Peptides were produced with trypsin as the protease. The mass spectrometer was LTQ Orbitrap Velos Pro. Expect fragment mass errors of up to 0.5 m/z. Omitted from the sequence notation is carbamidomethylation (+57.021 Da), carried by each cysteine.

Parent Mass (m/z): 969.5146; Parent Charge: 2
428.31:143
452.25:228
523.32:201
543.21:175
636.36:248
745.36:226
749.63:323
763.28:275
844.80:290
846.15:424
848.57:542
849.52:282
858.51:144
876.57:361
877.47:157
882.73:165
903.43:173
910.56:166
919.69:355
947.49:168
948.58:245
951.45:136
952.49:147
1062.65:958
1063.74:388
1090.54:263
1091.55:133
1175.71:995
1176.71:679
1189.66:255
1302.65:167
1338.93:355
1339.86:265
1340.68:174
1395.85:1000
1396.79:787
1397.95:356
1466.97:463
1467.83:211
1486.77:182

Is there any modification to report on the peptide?
No, none.

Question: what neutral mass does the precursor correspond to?
That works out to 1937.015 Da: (m/z − 1.00728) × 2.

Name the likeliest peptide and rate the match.
DGLDAAGYIDVVILAYAAK (99%)

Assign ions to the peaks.
y4: 452.25
y5: 523.32
b6: 543.21
y6: 636.36
b8-18: 745.36
y7: 749.63
b8: 763.28
y8: 848.57
y8 13C: 849.52
b9-18: 858.51
b9: 876.57
b9 13C: 877.47
y10: 1062.65
y10 13C: 1063.74
b11: 1090.54
b11 13C: 1091.55
y11: 1175.71
y11 13C: 1176.71
b12: 1189.66
b13: 1302.65
y12: 1338.93
y12 13C: 1339.86
y13: 1395.85
y13 13C: 1396.79
y14: 1466.97
y14 13C: 1467.83
b15: 1486.77

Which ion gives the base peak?
The m/z 1395.85 peak is y13, meaning the last 13 residues (GYIDVVILAYAAK), charge 1+.

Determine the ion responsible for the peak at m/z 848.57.
m/z 848.57 is labelled y8, which refers to the last 8 residues (VILAYAAK), charge 1+.

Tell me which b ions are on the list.
b6, b8, b9, b11, b12, b13 and b15.

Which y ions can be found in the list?
y4, y5, y6, y7, y8, y10, y11, y12, y13 and y14.